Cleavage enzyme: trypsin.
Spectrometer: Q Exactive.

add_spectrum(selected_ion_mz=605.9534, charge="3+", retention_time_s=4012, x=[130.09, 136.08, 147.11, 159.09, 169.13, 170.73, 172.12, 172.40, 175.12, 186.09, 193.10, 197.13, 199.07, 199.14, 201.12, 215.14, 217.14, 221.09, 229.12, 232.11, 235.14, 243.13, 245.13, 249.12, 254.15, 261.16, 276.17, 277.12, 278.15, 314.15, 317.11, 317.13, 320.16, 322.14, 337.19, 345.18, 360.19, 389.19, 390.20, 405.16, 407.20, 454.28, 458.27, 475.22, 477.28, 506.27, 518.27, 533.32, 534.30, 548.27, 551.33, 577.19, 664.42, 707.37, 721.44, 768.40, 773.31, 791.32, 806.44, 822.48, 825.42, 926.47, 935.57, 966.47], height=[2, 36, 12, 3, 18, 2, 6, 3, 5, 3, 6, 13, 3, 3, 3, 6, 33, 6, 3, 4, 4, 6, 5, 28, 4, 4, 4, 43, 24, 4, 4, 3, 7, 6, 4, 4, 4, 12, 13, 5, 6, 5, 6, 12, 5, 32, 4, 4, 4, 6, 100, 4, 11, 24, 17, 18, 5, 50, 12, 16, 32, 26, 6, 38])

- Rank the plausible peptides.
  PVYDGGSDVTGYVVEMK
Match confidence: 99%

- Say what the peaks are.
  791.32: b8 | 136.08: immonium Y | 825.42: y7 | 506.27: y4 | 926.47: y8 | 278.15: y2 | 768.40: y6 | 169.13: a2 | 197.13: b2 | 475.22: b4 | 389.19: y3-H2O | 147.11: y1 | 320.16: int(GYV) | 322.14: int(TGY) | 407.20: y3 | 773.31: b8-H2O | 360.19: b3 | 317.11: int(DGGS) | 130.09: y1-NH3

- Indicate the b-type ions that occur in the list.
  b2, b3, b4 and b8.